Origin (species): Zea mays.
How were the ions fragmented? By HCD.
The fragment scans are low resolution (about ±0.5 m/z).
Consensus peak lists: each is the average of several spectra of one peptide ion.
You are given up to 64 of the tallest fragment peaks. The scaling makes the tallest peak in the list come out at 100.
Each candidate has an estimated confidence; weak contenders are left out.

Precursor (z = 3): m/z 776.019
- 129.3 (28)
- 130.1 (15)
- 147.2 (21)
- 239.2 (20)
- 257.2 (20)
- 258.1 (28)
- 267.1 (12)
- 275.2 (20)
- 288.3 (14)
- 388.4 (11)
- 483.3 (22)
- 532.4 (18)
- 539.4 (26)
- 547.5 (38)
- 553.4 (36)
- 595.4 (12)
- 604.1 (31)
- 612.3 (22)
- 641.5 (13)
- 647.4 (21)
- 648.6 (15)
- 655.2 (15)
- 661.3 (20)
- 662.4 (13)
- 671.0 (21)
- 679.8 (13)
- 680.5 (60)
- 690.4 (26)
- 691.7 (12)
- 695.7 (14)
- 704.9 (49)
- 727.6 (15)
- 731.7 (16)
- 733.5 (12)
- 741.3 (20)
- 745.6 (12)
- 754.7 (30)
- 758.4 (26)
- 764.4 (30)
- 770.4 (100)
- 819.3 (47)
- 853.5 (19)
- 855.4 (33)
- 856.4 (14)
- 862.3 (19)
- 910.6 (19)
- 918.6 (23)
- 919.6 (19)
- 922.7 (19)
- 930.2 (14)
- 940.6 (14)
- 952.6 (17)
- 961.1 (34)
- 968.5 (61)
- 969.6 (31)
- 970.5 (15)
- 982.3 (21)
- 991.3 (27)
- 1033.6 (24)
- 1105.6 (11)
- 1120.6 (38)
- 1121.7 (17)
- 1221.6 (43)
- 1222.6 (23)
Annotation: 147.2 = y1, 275.2 = y2, 388.4 = y3, 690.4 = y6, 918.6 = y8, 1033.6 = y9, 1120.6 = y10, 1221.6 = y11, 922.7 = y16(2+), 991.3 = y17(2+), 661.3 = y17(3+), 483.3 = b4, 612.3 = b5, 741.3 = b6, 855.4 = b7, 968.5 = b8, 1105.6 = b9, 553.4 = b9(2+), 604.1 = b10(2+), 647.4 = b11(2+), 704.9 = b12(2+), 754.7 = b13(2+), 862.3 = b15(2+), 257.2 = y2-H2O, 745.6 = b13-H2O(2+), 853.5 = b15-H2O(2+), 910.6 = b16-H2O(2+), 961.1 = b17-H2O(2+), 727.6 = y13-H2O(2+) or b19(3+), 819.3 = b14(2+) or y7, 770.4 = precursor-H2O(3+), 856.4 = b7 isotope, 969.6 = b8 isotope, 1121.7 = y10 isotope, 1222.6 = y11 isotope
Putative peptide: DTEHEENLHTSDVESNTLQK
Confidence in the match: very high
Mods: none
Calculated mass: 2325.0357 Da
Backbone bonds with an ion: 16 of 19
Residues whose order the peaks leave open: D1-E3, N16-T17